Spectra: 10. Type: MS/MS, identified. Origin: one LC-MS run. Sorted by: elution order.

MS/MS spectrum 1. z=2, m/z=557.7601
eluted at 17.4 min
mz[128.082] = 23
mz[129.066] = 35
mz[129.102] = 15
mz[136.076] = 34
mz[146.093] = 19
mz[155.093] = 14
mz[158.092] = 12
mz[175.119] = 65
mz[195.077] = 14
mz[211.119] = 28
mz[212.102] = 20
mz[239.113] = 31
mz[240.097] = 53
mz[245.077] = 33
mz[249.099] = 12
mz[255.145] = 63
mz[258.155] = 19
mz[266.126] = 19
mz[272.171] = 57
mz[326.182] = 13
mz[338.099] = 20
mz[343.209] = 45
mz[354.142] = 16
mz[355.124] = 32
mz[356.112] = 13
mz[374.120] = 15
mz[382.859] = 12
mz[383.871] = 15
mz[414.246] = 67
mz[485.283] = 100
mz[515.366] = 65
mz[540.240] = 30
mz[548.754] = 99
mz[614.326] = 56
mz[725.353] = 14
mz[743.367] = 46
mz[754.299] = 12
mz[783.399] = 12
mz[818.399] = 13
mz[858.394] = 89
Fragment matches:
175.12: y1
272.17: y2
343.21: y3
414.25: y4
485.28: y5
614.33: y6
743.37: y7
858.39: y8
158.09: y1-17
255.15: y2-17
326.18: y3-17
725.35: y7-18
239.11: b2-18
240.10: b2-17
354.14: b3-18
355.12: b3-17
754.30: b7-18
548.75: precursor-18^2+
245.08: internal-DE
374.12: internal-DEE
Best match: QQDEEAAAPR - 99%
Formula: C44H71N15O19
Calculated monoisotopic mass: 1113.5051 Da
From protein: Kinesin motor domain-containing protein (PTSG_00960, F2TXZ8)
Residues whose order the peaks leave open: none

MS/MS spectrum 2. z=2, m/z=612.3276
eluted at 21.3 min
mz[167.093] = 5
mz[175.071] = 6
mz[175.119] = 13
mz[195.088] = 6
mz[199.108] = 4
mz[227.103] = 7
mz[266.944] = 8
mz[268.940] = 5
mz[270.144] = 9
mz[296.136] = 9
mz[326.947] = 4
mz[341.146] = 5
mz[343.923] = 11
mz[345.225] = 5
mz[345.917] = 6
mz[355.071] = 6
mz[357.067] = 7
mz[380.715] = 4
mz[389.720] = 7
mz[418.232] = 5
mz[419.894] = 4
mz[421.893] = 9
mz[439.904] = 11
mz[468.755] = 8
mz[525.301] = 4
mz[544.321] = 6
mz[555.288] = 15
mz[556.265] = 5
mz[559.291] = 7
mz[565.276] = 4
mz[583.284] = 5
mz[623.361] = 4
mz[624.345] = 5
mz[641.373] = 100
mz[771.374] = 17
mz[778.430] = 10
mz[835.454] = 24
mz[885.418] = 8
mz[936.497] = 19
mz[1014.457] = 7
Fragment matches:
175.12: y1
345.23: y3
544.32: y5
641.37: y6
778.43: y7
389.72: y7^2+
835.45: y8
418.23: y8^2+
936.50: y9
468.76: y9^2+
525.30: y10^2+
175.07: b2
583.28: b6
624.35: y6-17
270.14: b3-18
565.28: b6-18
555.29: a6
167.09: internal-GH-28
195.09: internal-GH
296.14: internal-TGH
Best match: SSLTGHPAQGIR - 99%
Formula: C51H86N18O17
Calculated monoisotopic mass: 1222.6418 Da
From protein: Elongation factor G, mitochondrial (PTSG_12775, F2UKF9)
Residues whose order the peaks leave open: A8-Q9, G10-I11

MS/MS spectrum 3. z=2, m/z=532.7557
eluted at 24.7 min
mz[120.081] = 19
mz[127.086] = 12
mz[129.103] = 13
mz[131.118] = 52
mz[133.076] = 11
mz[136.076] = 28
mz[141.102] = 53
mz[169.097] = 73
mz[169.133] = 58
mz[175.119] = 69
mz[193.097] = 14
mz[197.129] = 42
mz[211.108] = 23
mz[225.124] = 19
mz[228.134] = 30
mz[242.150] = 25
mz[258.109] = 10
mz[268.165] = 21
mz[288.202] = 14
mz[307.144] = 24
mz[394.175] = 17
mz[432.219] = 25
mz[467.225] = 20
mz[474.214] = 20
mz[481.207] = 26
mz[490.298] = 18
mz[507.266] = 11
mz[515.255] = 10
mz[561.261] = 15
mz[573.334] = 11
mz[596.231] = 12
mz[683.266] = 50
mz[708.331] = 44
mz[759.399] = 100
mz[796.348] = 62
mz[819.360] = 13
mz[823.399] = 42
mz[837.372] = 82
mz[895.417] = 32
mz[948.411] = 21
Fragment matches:
175.12: y1
432.22: y3
561.26: y4
708.33: y5
837.37: y6
228.13: b2
819.36: y6-18
948.41: y7-17
474.21: y7-18^2+
211.11: b2-17
120.08: immonium F
Best match: VQEFEQER - 99%
Formula: C45H69N13O17
Calculated monoisotopic mass: 1063.4934 Da
From protein: ELYS-like domain-containing protein (PTSG_01279, F2TZW1)
Residues whose order the peaks leave open: V1-Q2, Q6-E7

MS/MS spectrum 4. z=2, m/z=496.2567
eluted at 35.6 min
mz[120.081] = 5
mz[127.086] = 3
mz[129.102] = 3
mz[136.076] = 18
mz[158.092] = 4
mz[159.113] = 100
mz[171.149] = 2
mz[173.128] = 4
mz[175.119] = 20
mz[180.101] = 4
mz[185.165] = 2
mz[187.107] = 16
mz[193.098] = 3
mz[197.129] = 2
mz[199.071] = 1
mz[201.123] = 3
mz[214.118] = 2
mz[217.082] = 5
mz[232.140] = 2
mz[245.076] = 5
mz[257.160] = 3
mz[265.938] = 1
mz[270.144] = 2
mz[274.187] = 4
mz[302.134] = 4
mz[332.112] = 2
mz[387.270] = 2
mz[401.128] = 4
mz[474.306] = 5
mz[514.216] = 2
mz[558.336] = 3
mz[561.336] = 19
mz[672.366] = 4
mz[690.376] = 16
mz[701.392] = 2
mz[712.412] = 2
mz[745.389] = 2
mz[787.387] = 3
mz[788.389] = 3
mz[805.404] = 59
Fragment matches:
175.12: y1
274.19: y2
387.27: y3
474.31: y4
561.34: y5
690.38: y6
805.40: y7
187.11: b2
302.13: b3
158.09: y1-17
257.16: y2-17
672.37: y6-18
787.39: y7-18
159.11: a2
173.13: internal-SL-28
199.07: internal-ES-18
201.12: internal-SL
217.08: internal-ES
245.08: internal-DE
Best match: SVDESSLVR - 99%
Formula: C40H70N12O17
Calculated monoisotopic mass: 990.4982 Da
From protein: 3'(2'),5'-bisphosphate nucleotidase 1 (PTSG_10229, F2UQP2)
Residues whose order the peaks leave open: S1-V2

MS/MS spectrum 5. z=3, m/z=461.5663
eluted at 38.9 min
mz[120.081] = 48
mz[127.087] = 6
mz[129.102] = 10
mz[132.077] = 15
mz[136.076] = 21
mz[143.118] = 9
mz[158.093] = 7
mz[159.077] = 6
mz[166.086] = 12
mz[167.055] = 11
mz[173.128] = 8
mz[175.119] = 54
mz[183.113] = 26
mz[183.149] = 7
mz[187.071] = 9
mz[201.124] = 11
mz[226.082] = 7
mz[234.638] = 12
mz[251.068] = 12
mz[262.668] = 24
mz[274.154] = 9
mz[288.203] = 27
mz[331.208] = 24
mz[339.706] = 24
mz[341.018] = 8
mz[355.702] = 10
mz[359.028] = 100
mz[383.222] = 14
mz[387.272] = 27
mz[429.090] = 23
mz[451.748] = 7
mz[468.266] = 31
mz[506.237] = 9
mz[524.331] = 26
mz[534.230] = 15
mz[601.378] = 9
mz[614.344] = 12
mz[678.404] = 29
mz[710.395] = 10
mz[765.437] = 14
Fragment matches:
175.12: y1
331.21: y3
468.27: y4
234.64: y4^2+
678.40: y6
339.71: y6^2+
765.44: y7
383.22: y7^2+
158.09: y1-17
226.08: b2-17
Best match: NQM[+15.9949]DLSPLHGVR - 90%
Formula: C57H95N19O19S
Calculated monoisotopic mass: 1381.6772 Da
From protein: Uncharacterized protein (PTSG_09227, F2UN33)
Residues whose order the peaks leave open: N1-L5, P7-L8, G10-V11

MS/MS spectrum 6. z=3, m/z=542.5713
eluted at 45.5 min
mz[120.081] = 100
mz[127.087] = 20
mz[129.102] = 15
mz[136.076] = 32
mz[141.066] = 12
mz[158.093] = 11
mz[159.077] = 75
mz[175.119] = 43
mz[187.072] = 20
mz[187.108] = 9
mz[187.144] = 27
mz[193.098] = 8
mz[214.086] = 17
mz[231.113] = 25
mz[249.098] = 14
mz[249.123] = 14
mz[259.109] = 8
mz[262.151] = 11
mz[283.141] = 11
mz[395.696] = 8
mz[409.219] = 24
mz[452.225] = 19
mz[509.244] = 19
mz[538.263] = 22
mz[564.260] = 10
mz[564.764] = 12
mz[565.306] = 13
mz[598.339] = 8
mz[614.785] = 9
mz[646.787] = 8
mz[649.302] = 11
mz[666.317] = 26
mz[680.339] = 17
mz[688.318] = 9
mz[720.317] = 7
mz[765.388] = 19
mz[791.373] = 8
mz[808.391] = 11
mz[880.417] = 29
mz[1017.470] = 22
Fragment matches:
175.12: y1
262.15: y2
409.22: y3
538.26: y4
666.32: y5
765.39: y6
880.42: y7
1017.47: y8
509.24: y8^2+
646.79: y10^2+
720.32: y11^2+
187.07: b2
158.09: y1-17
649.30: y5-17
564.26: y9-18^2+
564.76: y9-17^2+
614.79: y10-64^2+
688.32: y11-64^2+
159.08: a2
120.08: immonium F
Best match: DAFM[+15.9949]QHDVQEFSR - 99%
Formula: C69H100N20O24S
Calculated monoisotopic mass: 1624.6940 Da
From protein: ubiquitinyl hydrolase 1 (PTSG_03791, F2U5E4)
Residues whose order the peaks leave open: D1-A2, M4-Q5

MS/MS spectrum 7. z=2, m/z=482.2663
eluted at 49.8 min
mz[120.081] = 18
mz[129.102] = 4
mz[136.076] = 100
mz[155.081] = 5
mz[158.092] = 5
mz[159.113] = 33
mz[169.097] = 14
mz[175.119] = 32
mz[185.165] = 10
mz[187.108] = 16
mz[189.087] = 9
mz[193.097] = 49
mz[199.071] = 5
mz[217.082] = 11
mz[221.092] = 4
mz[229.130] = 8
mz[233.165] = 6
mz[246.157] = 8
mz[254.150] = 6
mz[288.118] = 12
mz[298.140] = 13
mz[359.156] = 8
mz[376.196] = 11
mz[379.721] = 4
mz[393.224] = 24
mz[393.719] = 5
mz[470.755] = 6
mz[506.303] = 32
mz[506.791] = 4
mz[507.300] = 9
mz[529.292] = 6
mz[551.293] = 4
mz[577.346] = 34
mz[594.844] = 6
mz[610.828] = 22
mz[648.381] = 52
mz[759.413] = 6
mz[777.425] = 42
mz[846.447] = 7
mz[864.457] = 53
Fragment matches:
175.12: y1
246.16: y2
393.22: y3
506.30: y4
577.35: y5
648.38: y6
777.43: y7
864.46: y8
187.11: b2
158.09: y1-17
229.13: y2-17
376.20: y3-17
759.41: y7-18
846.45: y8-18
169.10: b2-18
298.14: b3-18
159.11: a2
189.09: internal-SE-28
199.07: internal-SE-18
217.08: internal-SE
288.12: internal-SEA
359.16: internal-SEAA
120.08: immonium F
Best match: VSEAALFAR - 99%
Formula: C43H70N12O13
Calculated monoisotopic mass: 962.5185 Da
From protein: Beta'-coat protein (PTSG_04177, F2U6T9)
Residues whose order the peaks leave open: none

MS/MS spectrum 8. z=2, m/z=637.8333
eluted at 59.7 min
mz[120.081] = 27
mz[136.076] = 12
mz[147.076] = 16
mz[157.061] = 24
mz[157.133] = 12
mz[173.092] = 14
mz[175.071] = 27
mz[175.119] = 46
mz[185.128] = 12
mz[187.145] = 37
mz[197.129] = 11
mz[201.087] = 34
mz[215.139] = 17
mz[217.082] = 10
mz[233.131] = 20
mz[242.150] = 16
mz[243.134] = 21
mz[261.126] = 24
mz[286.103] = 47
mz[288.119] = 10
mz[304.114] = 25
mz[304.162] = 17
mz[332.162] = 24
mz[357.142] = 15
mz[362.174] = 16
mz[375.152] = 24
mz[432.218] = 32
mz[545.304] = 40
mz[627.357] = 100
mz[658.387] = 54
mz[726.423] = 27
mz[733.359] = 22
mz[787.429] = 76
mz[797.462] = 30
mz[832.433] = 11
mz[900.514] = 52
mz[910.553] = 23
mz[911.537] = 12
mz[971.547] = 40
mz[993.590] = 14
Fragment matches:
175.12: y1
304.16: y2
432.22: y3
545.30: y4
658.39: y5
787.43: y6
900.51: y7
971.55: y8
175.07: b2
304.11: b3
375.15: b4
157.06: b2-18
286.10: b3-18
357.14: b4-18
147.08: a2
157.13: internal-AL-28
173.09: internal-EA-28
185.13: internal-AL
201.09: internal-EA
215.14: internal-LE-28
217.08: internal-SE
242.15: internal-LQ
243.13: internal-LE
288.12: internal-SEA
Best match: SSEALELLQER - 99%
Formula: C53H91N15O21
Calculated monoisotopic mass: 1273.6514 Da
From protein: Uncharacterized protein (PTSG_10987, F2USD6)
Residues whose order the peaks leave open: none

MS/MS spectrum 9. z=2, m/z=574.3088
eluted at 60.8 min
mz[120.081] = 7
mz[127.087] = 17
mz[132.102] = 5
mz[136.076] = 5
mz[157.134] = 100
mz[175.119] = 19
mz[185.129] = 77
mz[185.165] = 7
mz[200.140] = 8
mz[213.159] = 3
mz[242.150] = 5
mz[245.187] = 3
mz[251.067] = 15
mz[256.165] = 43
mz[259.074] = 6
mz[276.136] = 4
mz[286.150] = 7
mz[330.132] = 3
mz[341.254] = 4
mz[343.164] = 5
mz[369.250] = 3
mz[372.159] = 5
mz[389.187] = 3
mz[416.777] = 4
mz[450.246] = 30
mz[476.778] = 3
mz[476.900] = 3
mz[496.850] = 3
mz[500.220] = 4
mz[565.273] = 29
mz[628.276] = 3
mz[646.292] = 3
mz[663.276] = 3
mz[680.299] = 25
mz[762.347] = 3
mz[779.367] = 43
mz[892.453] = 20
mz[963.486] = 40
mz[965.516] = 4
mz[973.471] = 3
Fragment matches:
175.12: y1
450.25: y3
565.27: y4
680.30: y5
779.37: y6
892.45: y7
963.49: y8
185.13: b2
256.17: b3
369.25: b4
286.15: y2-17
663.28: y5-17
762.35: y6-17
157.13: a2
341.25: a4
185.17: internal-IV-28
213.16: internal-IV
276.14: internal-FQ
330.13: internal-VDD
120.08: immonium F
Best match: AIAIVDDFQR - 99%
Formula: C51H82N14O16
Calculated monoisotopic mass: 1146.6033 Da
From protein: 5'-3' exoribonuclease 1 (PTSG_06722, F2UEL5)
Residues whose order the peaks leave open: A1-I2, F8-Q9

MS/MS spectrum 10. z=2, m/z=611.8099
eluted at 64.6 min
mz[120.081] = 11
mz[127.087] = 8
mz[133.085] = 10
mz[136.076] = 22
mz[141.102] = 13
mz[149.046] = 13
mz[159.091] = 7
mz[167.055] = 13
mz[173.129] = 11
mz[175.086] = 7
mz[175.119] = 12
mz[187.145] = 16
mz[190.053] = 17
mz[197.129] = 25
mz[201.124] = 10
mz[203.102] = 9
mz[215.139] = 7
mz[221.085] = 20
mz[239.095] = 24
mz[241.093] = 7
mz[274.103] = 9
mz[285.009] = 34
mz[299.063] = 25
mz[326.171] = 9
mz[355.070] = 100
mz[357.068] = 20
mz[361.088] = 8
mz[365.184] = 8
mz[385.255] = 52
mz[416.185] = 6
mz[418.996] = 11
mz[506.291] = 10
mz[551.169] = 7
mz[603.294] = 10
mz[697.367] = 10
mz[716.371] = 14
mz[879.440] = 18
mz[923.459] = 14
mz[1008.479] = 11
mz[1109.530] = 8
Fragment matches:
175.12: y1
385.26: y3
603.29: y5
716.37: y6
879.44: y7
1008.48: y8
1109.53: y9
215.14: b2
197.13: b2-18
326.17: b3-18
187.15: a2
136.08: immonium Y
Best match: ITEYLCDPLR - 90%
From protein: Coatomer (PTSG_08421, F2UJM8)

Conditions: Digestion was done with trypsin.